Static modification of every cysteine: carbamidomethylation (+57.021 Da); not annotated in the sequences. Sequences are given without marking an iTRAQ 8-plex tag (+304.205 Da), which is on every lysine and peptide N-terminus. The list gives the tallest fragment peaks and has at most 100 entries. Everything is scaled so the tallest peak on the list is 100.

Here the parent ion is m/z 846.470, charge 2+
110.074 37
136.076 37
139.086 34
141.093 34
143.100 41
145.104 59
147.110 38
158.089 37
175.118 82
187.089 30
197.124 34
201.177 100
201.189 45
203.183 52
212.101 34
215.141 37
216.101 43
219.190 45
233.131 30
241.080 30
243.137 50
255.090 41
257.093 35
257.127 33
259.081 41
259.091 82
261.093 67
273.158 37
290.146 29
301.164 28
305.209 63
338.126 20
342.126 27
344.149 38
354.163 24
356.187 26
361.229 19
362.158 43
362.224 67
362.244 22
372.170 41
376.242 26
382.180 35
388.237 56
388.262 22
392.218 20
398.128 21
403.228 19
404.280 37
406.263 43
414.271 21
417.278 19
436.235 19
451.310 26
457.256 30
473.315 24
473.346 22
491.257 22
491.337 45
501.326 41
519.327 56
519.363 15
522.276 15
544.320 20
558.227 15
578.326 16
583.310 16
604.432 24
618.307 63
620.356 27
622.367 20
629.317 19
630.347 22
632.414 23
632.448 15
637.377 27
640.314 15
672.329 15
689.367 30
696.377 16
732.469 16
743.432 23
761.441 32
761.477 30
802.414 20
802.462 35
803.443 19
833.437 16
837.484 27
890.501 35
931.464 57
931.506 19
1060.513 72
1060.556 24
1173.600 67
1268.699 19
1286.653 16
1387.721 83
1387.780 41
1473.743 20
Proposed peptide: TLLEELASQLDR - 0.99
Modifications: only the fixed ones
Elemental formula: C66[13C]7H126N19[15N]O25
Intensity explained: 19%
Organism: Rattus norvegicus
Observed mass: 1690.925 Da
Peak assignments: 175.118: y1 | 290.146: y2 | 403.228: y3 | 689.367: y6 | 1060.513: y9 | 1173.600: y10 | 406.263: b1 | 761.477: b4 | 890.501: b5 | 158.089: y1-17 | 672.329: y6-17 | 1268.699: y11-18 | 501.326: b2-18 | 604.432: a3 | 837.484: precursor-18(2+) | 305.209: intact tag

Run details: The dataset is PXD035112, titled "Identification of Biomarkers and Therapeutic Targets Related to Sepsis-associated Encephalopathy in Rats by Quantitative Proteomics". The sample was obtained from Rattus norvegicus. The peptides result from digestion with trypsin. MS used: TripleTOF 5600.